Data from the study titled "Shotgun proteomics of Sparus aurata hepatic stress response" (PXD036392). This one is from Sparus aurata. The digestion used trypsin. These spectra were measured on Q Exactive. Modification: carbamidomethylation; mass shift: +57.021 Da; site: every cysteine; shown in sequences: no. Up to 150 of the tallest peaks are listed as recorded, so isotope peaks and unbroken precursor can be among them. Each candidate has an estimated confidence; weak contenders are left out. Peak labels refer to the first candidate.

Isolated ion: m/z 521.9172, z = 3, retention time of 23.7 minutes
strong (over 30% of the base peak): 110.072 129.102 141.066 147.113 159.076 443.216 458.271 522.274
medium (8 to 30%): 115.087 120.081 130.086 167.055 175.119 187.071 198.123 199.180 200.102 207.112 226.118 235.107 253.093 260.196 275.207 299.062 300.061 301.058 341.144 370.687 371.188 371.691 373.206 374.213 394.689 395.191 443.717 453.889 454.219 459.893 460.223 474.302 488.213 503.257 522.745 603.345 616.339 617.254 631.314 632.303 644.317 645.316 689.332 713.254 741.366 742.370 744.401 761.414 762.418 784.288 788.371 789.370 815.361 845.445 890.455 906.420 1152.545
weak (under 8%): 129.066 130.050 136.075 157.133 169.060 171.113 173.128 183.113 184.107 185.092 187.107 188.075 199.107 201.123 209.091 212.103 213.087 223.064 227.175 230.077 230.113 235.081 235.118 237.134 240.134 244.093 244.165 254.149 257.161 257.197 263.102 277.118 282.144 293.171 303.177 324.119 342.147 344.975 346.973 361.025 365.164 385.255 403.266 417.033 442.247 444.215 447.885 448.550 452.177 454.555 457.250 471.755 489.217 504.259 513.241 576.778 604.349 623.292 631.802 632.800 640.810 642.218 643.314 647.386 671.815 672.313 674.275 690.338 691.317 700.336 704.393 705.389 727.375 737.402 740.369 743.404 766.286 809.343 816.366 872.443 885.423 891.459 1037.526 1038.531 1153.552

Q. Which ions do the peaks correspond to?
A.
m/z 120.081: imm(F)
m/z 129.102: y1-H2O
m/z 130.086: y1-NH3
m/z 147.113: y1
m/z 159.076: a2
m/z 169.060: b2-H2O
m/z 187.071: b2
m/z 188.075: b2 M+1
m/z 257.197: y2-H2O
m/z 275.207: y2
m/z 293.171: y5-H2O(2+)
m/z 341.144: int(DPQ)
m/z 342.147: int(DPQ) M+1
m/z 385.255: y3-H2O
m/z 403.266: y3
m/z 459.893: y12(3+)
m/z 460.223: y12(3+) M+1
m/z 474.302: y4
m/z 488.213: int(PQDF)
m/z 489.217: int(PQDF) M+1
m/z 576.778: y10(2+)
m/z 603.345: y5
m/z 604.349: y5 M+1
m/z 617.254: int(PQDFE)
m/z 631.802: y11-H2O(2+)
m/z 640.810: y11(2+)
m/z 674.275: b6
m/z 689.332: y12(2+)
m/z 704.393: y6
m/z 743.404: y7-H2O
m/z 761.414: y7
m/z 762.418: y7 M+1
m/z 872.443: y8-H2O
m/z 890.455: y8
m/z 891.459: y8 M+1
m/z 1037.526: y9
m/z 1038.531: y9 M+1
m/z 1152.545: y10
m/z 1153.552: y10 M+1

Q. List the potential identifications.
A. ADPQDFEGTEAQKK 90%